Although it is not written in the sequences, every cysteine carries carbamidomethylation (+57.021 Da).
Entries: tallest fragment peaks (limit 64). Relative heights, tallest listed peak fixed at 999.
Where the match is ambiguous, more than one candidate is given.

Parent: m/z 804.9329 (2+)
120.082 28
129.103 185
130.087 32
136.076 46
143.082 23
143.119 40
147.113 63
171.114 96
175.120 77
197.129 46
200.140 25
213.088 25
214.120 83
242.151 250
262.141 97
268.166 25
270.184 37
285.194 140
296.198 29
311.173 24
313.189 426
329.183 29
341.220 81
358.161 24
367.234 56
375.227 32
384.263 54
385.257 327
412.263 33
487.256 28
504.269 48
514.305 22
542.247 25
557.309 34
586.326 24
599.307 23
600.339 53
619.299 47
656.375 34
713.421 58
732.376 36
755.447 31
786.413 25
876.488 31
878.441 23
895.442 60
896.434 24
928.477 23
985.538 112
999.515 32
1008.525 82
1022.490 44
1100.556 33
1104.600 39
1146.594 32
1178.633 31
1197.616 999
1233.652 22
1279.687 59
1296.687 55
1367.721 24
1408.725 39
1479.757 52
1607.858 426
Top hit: VAAAVPDTEVVGDPLR - 0.99
Monoisotopic mass: 1607.8519 Da
Share of listed intensity explained: 57%
Observed mass: 1607.851 Da
Order taken from the database: V1-A2, T8-E9, G12-D13, P14-L15
Interpreted peaks: 1197.62: y11+ | 313.19: b4+ | 385.26: y3+ | 242.15: b3+ | 285.19: a4+ | 985.54: y9+ | 171.11: b2+ | 214.12: internal AAA | 175.12: y1+ | 1296.69: y12+ | 197.13: internal VP | 143.12: a2+ | 557.31: y5+ | 656.38: y6+ | 1100.56: y10+ | 755.45: y7+ | 542.25: internal PDTEV | 268.17: internal AVP | 213.09: internal PD | 1367.72: y13+ | 599.31: y11++ | 143.08: internal AA
Probably co-isolated: KAETGIIYIDEIDK (2+, m/z 804.43): 147.11: y1+ | 200.14: b2+ | 262.14: y2+ | 329.18: b3+ | 375.23: y3+ | 487.26: b5+ | 504.27: y4+ | 600.34: b6+ | 619.30: y5+ | 713.42: b7+ | 732.38: y6+ | 876.49: b8+ | 895.44: y7+ | 1008.53: y8+ | 1104.60: b10+ | 1178.63: y10+ | 1279.69: y11+ | 1408.73: y12+ | 1479.76: y13+

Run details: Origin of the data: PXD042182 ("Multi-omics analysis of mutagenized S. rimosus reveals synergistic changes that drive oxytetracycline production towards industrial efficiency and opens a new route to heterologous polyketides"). The sample derives from Streptomyces rimosus subsp. rimosus. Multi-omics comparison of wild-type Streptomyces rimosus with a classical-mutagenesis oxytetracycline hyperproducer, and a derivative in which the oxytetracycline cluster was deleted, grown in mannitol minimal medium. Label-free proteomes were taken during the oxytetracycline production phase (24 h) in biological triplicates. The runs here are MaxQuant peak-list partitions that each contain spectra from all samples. Experimental condition: material: cells. The protease here was trypsin. The instrument was Q Exactive HF. Processing: isotope clusters collapsed and converted to charge 1; other peaks left as measured.